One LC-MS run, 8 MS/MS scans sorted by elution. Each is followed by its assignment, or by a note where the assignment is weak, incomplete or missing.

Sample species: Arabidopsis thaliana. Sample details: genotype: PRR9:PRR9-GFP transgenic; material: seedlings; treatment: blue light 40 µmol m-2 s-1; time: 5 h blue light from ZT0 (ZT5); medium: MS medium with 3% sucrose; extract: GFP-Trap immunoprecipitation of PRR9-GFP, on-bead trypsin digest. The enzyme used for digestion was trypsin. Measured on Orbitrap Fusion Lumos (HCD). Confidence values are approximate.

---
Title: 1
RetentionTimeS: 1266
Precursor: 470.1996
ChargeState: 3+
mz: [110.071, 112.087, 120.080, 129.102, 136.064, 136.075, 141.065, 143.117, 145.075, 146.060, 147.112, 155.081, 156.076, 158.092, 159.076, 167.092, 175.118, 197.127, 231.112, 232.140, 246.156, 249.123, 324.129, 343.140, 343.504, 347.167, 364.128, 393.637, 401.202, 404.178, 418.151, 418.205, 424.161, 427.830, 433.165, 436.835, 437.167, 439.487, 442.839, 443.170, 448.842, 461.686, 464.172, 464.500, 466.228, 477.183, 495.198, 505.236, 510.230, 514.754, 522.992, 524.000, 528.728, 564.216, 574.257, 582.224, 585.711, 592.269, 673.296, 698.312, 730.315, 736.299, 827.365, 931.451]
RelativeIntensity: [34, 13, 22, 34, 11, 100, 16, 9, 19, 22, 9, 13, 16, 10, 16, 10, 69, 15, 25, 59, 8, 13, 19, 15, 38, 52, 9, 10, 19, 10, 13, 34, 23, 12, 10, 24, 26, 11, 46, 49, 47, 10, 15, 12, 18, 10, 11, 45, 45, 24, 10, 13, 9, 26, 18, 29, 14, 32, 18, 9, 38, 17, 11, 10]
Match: (+57.02)-EHGNSPGYYDGR, probability 40%; EH(+57.02)GNSPGYYDGR, probability 30%
The fragments leave the site open.
Labelled peaks (top candidate): 110.071 immonium H, 112.087 immonium R-NH3, 136.075 immonium Y, 158.092 y1-NH3, 159.076 a1, 175.118 y1, 232.140 y2, 324.129 b2, 347.167 y3, 477.183 b4-H2O, 495.198 b4, 510.230 y4, 564.216 b5-H2O, 582.224 b5, 673.296 y5, 730.315 y6, 736.299 b7, 827.365 y7

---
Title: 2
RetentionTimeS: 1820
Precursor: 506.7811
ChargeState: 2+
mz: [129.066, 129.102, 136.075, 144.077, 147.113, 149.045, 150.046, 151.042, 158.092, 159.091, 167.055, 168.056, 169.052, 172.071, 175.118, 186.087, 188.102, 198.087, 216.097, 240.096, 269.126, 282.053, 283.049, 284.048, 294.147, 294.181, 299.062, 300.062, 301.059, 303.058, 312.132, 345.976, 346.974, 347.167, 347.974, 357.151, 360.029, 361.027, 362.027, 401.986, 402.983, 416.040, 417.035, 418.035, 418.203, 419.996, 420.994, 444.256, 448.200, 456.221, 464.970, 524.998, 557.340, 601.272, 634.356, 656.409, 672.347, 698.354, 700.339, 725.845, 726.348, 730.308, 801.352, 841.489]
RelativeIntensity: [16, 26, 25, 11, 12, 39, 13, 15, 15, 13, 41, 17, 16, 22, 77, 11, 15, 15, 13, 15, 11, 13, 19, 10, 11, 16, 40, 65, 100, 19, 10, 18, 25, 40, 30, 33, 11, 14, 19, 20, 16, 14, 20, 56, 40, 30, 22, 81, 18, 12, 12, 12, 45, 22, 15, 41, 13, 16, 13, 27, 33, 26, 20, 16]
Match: (+57.02)-GGGQVIPTAR, probability 65%
Labelled peaks: 144.077 a2, 158.092 y1-NH3, 172.071 b2, 175.118 y1, 357.151 b4, 444.256 y4, 456.221 b5, 557.340 y5, 656.409 y6, 841.489 y8

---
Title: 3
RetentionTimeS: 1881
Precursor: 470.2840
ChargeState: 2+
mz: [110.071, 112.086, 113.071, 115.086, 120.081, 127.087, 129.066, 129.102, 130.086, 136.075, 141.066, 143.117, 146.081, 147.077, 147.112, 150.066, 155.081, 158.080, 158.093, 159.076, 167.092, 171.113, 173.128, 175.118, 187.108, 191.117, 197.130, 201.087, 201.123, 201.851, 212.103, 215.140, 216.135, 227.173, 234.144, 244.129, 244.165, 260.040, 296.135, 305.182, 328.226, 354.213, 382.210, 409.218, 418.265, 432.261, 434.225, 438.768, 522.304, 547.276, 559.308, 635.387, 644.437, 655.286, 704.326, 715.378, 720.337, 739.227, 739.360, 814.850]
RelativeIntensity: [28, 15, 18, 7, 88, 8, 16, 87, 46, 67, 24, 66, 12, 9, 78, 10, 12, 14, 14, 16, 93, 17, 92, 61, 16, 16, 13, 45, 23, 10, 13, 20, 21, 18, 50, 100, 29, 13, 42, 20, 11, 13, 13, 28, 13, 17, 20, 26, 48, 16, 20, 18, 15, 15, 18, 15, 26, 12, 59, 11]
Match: H(+57.02)TIIIASK, probability 50%; (+57.02)-HTIIIASK, probability 20%
The fragments leave the site open.
Labelled peaks (top candidate): 110.071 immonium H, 129.102 y1-H2O, 130.086 y1-NH3, 147.112 y1, 167.092 a1, 201.123 y4-NH3^2, 216.135 y2-H2O, 234.144 y2, 296.135 b2, 305.182 y3, 409.218 b3, 418.265 y4, 522.304 b4, 635.387 b5, 644.437 y6

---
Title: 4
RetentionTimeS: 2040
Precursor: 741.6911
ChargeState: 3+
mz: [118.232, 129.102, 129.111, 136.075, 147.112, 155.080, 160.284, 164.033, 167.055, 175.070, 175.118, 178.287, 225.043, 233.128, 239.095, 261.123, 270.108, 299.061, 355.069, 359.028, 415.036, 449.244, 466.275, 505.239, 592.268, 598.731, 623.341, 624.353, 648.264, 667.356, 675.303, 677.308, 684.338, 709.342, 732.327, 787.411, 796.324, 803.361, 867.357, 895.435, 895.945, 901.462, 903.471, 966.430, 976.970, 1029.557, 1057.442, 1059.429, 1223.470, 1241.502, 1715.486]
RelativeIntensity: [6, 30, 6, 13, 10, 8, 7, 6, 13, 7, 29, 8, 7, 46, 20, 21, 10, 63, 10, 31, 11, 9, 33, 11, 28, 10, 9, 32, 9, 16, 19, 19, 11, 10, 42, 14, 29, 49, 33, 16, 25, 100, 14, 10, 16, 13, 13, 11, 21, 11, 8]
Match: GDPYSEGDSTALKPHSNPPPR isolated at M+1, probability 90%
Labelled peaks: 136.075 immonium Y, 175.118 y1, 270.108 b3, 449.244 y4-NH3, 466.275 y4, 667.356 y6, 787.411 y15^2, 895.435 y17^2, 895.945 y17^2 M+1, 901.462 y8, 976.970 y18^2, 1029.557 y9

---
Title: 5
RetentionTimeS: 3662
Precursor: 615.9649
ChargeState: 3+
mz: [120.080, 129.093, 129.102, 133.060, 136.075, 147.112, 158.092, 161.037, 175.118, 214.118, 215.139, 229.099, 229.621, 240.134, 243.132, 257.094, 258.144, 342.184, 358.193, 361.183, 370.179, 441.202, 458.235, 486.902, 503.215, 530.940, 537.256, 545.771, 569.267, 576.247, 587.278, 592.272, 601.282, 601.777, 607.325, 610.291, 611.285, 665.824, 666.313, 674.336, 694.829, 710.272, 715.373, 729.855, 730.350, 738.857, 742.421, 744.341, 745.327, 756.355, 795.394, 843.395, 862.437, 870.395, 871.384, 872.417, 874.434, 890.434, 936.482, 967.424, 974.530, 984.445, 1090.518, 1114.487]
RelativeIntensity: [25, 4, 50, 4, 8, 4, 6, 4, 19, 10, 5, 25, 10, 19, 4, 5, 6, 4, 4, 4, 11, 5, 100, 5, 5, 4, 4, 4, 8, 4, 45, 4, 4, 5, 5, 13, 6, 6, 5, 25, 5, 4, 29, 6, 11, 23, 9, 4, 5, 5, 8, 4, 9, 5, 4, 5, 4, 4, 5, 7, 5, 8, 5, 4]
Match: C(+39.99)IIEKENNFKEPGER, probability 75%
Labelled peaks: 120.080 immonium F, 158.092 y1-NH3, 175.118 y1, 215.139 IE-CO internal, 229.099 a2, 229.621 y4^2, 240.134 EK-H2O internal, 243.132 IE internal, 257.094 b2, 258.144 EK internal, 342.184 a3, 358.193 y6^2, 361.183 y3, 370.179 b3, 441.202 y4-NH3, 458.235 y4, 537.256 y9-NH3^2, 545.771 y9^2, 569.267 y5-H2O, 587.278 y5, 601.282 y10-H2O^2, 601.777 y10-NH3^2, 610.291 y10^2, 665.824 y11-NH3^2, 674.336 y11^2, 694.829 b11^2, 715.373 y6, 729.855 y12-H2O^2, 730.350 y12-NH3^2, 738.857 y12^2, 756.355 b6, 795.394 y13^2, 862.437 y7, 870.395 b7, 967.424 b8-NH3, 984.445 b8, 1090.518 y9, 1114.487 b9-NH3

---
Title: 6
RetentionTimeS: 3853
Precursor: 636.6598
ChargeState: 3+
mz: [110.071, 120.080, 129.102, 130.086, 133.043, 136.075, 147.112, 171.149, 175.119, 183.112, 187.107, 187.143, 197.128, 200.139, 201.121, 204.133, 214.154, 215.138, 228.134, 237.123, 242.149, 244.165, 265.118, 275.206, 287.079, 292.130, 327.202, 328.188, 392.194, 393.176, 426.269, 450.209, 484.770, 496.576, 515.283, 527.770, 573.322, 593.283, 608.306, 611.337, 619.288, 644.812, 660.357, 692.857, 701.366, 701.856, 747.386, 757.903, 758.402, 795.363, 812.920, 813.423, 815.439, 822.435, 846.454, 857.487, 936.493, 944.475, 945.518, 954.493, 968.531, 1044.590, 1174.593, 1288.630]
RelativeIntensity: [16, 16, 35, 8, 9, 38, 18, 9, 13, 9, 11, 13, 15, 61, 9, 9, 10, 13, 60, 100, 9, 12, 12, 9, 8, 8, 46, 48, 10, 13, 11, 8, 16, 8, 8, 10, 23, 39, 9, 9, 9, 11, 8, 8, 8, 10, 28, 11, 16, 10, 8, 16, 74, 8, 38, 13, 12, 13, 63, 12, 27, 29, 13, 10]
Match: TYQLLNSDDHANFLKK isolated at M+1, probability 99%
Labelled peaks: 110.071 immonium H, 120.080 immonium F, 129.102 y1-H2O, 130.086 y1-NH3, 136.075 immonium Y, 147.112 y1, 237.123 a2, 265.118 b2, 275.206 y2, 393.176 b3, 644.812 y11^2, 692.857 y12-NH3^2, 701.366 y12^2, 757.903 y13^2, 758.402 y13^2 M+1, 812.920 y14-H2O^2, 813.423 y14-NH3^2, 857.487 y7, 1174.593 y10, 1288.630 y11

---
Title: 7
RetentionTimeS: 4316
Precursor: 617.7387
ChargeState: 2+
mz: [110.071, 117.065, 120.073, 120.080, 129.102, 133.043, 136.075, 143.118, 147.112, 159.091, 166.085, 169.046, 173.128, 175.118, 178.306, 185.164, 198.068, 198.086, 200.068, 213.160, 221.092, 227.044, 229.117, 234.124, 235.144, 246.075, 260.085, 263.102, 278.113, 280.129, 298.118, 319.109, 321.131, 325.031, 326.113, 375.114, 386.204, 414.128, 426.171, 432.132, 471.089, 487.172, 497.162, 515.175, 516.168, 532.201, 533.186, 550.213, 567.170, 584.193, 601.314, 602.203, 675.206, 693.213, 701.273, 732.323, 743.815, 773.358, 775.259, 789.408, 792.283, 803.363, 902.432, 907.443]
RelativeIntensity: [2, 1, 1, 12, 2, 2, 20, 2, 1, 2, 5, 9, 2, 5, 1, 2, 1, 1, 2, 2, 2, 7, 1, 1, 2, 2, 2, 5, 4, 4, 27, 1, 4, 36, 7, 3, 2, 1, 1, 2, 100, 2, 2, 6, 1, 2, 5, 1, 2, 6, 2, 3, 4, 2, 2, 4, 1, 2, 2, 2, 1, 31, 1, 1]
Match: (+57.02)-SDDGTC(+57.02)VYNF, probability 70%
Labelled peaks: 117.065 a1, 120.080 immonium F, 133.043 immonium C(cam), 136.075 immonium Y, 166.085 y1, 260.085 b2, 263.102 y2-NH3, 280.129 y2, 375.114 b3, 414.128 b4-H2O, 426.171 y3-NH3, 432.132 b4, 515.175 b5-H2O, 533.186 b5, 675.206 b6-H2O, 693.213 b6, 792.283 b7

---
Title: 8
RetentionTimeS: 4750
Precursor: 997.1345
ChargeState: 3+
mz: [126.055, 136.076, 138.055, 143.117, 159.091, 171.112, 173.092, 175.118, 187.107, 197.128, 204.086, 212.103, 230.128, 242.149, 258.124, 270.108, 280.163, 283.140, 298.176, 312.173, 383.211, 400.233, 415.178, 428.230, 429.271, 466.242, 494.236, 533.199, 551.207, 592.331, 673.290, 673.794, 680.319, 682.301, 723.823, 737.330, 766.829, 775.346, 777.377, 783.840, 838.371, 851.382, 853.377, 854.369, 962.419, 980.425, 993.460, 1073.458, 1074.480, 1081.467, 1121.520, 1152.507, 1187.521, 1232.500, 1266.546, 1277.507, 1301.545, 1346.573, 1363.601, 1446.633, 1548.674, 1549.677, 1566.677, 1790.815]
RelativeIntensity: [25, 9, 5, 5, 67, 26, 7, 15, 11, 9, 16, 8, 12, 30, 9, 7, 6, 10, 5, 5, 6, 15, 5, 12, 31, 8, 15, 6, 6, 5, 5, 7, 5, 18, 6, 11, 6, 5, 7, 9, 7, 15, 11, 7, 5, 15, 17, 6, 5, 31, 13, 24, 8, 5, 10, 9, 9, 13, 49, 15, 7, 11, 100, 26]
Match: RDFSATVTDQPGDALLNNGYGSQDSFGR isolated at M+1, probability 90%
Labelled peaks: 136.076 immonium Y, 175.118 y1, 466.242 y4, 853.377 y8, 993.460 b9, 1073.458 y10, 1121.520 b10, 1301.545 y12